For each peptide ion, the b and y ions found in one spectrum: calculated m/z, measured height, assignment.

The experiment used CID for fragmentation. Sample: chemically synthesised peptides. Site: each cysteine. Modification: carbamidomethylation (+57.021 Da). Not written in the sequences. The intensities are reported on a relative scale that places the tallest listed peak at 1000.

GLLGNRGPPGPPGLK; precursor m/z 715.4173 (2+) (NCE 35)
585.823 = 1000 = b13++; 1170.638 = 276 = b13; 919.511 = 170 = b10; 630.365 = 119 = y13++; 260.197 = 107 = y2; 511.324 = 100 = y5; 668.384 = 95 = b7; 642.365 = 94 = b14++;
819.472 = 93 = y9; 611.362 = 90 = b6; 1283.722 = 76 = b14; 762.451 = 73 = y8; 665.398 = 68 = y7; 573.823 = 61 = y12++; 1016.564 = 56 = b11; 414.271 = 51 = y4;
765.437 = 49 = b8; 686.907 = 48 = y14++; 568.345 = 48 = y6; 1146.638 = 43 = y12; 333.203 = 39 = y7++; 383.222 = 36 = b8++; 862.489 = 31 = b9; 975.573 = 26 = y10;
508.785 = 23 = b11++; 557.312 = 20 = b12++; 545.312 = 20 = y11++; 460.259 = 19 = b10++; 488.290 = 17 = y10++; 284.197 = 13 = b3; 410.240 = 13 = y9++; 1113.616 = 11 = b12;
1259.722 = 10 = y13; 1089.616 = 9 = y11; 317.218 = 9 = y3; 341.218 = 6 = b4; 455.261 = 5 = b5; 381.729 = 2 = y8++

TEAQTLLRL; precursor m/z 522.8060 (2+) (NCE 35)
457.259 = 1000 = b8++; 814.515 = 410 = y7; 231.098 = 220 = b2; 514.371 = 207 = y4; 615.419 = 198 = y5; 288.203 = 182 = y2; 401.287 = 177 = y3; 743.477 = 123 = y6;
302.135 = 77 = b3; 430.193 = 67 = b4; 757.409 = 66 = b7; 644.325 = 57 = b6; 407.761 = 33 = y7++; 913.510 = 23 = b8; 531.241 = 10 = b5; 472.282 = 9 = y8++;
943.557 = 2 = y8; 372.242 = 2 = y6++; 308.213 = 1 = y5++

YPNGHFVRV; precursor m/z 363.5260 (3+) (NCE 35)
463.254 = 1000 = y8++; 414.727 = 146 = y7++; 260.666 = 49 = y4++; 261.123 = 49 = b2; 520.324 = 46 = y4; 285.127 = 35 = b5++; 329.195 = 26 = y5++; 373.256 = 24 = y3;
569.247 = 12 = b5; 274.187 = 11 = y2; 714.405 = 8 = y6; 432.188 = 5 = b4; 657.383 = 4 = y5; 357.706 = 4 = y6++; 486.246 = 3 = b8++; 118.086 = 2 = y1;
375.166 = 1 = b3; 828.448 = 1 = y7; 408.195 = 1 = b7++; 187.132 = 1 = y3++; 716.315 = 1 = b6; 358.661 = 1 = b6++

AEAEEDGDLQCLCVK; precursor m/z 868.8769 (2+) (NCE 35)
679.327 = 1000 = y5; 807.385 = 778 = y6; 1207.545 = 643 = y10; 1092.518 = 642 = y9; 768.837 = 504 = y13++; 920.469 = 467 = y7; 1336.587 = 449 = y11; 406.212 = 447 = y3;
1331.542 = 445 = b12; 1058.427 = 443 = b10; 930.369 = 383 = b9; 1590.641 = 284 = b14; 817.285 = 279 = b8; 519.296 = 240 = y4; 645.236 = 205 = b6; 1035.496 = 170 = y8;
1218.458 = 169 = b11; 1491.573 = 153 = b13; 733.319 = 134 = y12++; 530.209 = 104 = b5; 1465.630 = 82 = y12; 401.167 = 77 = b4; 668.797 = 53 = y11++; 702.258 = 53 = b7;
1536.667 = 37 = y13; 272.124 = 25 = b3; 246.181 = 18 = y2; 833.358 = 16 = y14++; 604.276 = 10 = y10++

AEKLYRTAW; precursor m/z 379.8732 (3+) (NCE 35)
467.261 = 1000 = b8++; 469.266 = 689 = y7++; 533.788 = 576 = y8++; 205.097 = 376 = y1; 201.087 = 177 = b2; 431.743 = 87 = b7++; 405.219 = 70 = y6++; 276.134 = 33 = y2;
442.266 = 24 = b4; 329.182 = 19 = b3; 348.677 = 18 = y5++; 605.329 = 18 = b5; 696.346 = 17 = y5; 809.430 = 16 = y6; 303.168 = 15 = b5++; 221.637 = 7 = b4++;
761.430 = 6 = b6; 267.145 = 5 = y4++; 862.478 = 3 = b7; 165.095 = 1 = b3++

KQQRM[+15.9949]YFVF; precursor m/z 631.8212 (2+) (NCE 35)
549.282 = 1000 = b8++; 499.747 = 278 = b7++; 503.744 = 84 = y7++; 1134.540 = 63 = y8; 541.320 = 55 = b4; 998.488 = 43 = b7; 1006.482 = 42 = y7; 851.419 = 37 = b6;
567.774 = 30 = y8++; 265.155 = 30 = y2; 426.213 = 20 = b6++; 412.223 = 18 = y3; 688.356 = 15 = b5; 878.423 = 11 = y6; 1097.556 = 11 = b8; 257.161 = 10 = b2;
385.219 = 9 = b3; 439.715 = 5 = y6++; 575.286 = 3 = y4; 344.682 = 2 = b5++; 722.322 = 1 = y5; 271.164 = 1 = b4++

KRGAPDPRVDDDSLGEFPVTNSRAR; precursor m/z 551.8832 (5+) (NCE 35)
450.754 = 1000 = y8++; 617.320 = 773 = y11++; 705.342 = 451 = b13++; 854.916 = 304 = b16++; 761.884 = 272 = b14++; 625.342 = 212 = b6; 588.810 = 136 = y10++; 470.564 = 132 = b13+++;
449.577 = 122 = y12+++; 527.266 = 117 = b15+++; 349.861 = 115 = y9+++; 300.839 = 112 = y8+++; 619.303 = 111 = b17+++; 790.395 = 98 = b15++; 673.862 = 97 = y12++; 626.638 = 84 = y17+++;
661.826 = 69 = b12++; 411.883 = 59 = y11+++; 313.174 = 49 = b6++; 441.553 = 46 = b12+++; 402.228 = 34 = y7++; 402.257 = 34 = y3; 928.450 = 33 = b17++; 785.384 = 33 = b22+++;
478.588 = 32 = y13+++; 717.378 = 25 = y13++; 604.313 = 23 = b11++; 352.694 = 23 = y6++; 392.876 = 18 = y10+++; 403.211 = 16 = b11+++; 781.716 = 12 = y21+++; 718.359 = 11 = b20+++;
651.654 = 10 = b18+++; 684.676 = 9 = b19+++; 678.672 = 9 = y18+++; 413.262 = 9 = b4; 774.892 = 8 = y14++; 603.332 = 7 = y5; 749.365 = 7 = y20+++; 489.286 = 6 = b9++;
489.289 = 6 = y4; 832.405 = 6 = y15++; 439.751 = 5 = b8++; 593.615 = 5 = y16+++; 364.868 = 5 = b10+++; 302.170 = 4 = y5++; 824.402 = 4 = y23+++; 900.501 = 4 = y8;
508.258 = 4 = b14+++; 175.119 = 4 = y1; 241.470 = 3 = b7+++; 555.273 = 3 = y15+++; 756.373 = 3 = b21+++; 245.148 = 3 = y4++; 837.418 = 3 = b23+++; 268.488 = 3 = y7+++;
805.395 = 2 = y22+++; 246.156 = 2 = y2; 342.225 = 2 = b3; 285.203 = 2 = b2; 861.097 = 2 = b24+++; 803.448 = 2 = y7; 235.465 = 2 = y6+++; 878.495 = 2 = b8;
293.503 = 1 = b8+++; 939.453 = 1 = y17++; 876.436 = 1 = y24+++; 1233.633 = 1 = y11; 255.661 = 1 = b5++; 209.119 = 1 = b6+++; 207.135 = 1 = b4++; 1291.141 = 1 = b24++;
1092.591 = 1 = b10; 1026.511 = 1 = b19++; 1207.588 = 1 = y22++; 1207.618 = 1 = b11; 1017.504 = 1 = y18++; 1047.569 = 1 = y9; 1176.612 = 1 = y10

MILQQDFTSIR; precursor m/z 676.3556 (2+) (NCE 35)
554.293 = 1000 = y9++; 866.437 = 706 = y7; 1107.579 = 513 = y9; 994.495 = 487 = y8; 738.378 = 380 = y6; 375.235 = 273 = y3; 476.283 = 272 = y4; 245.132 = 210 = b2;
623.351 = 198 = y5; 358.216 = 162 = b3; 977.476 = 159 = b8; 614.333 = 144 = b5; 486.274 = 142 = b4; 876.428 = 110 = b7; 497.751 = 106 = y8++; 729.360 = 101 = b6;
610.835 = 79 = y10++; 1177.592 = 72 = b10; 288.203 = 37 = y2; 1064.508 = 25 = b9; 1220.663 = 8 = y10; 433.722 = 2 = y7++; 369.693 = 1 = y6++; 312.179 = 1 = y5++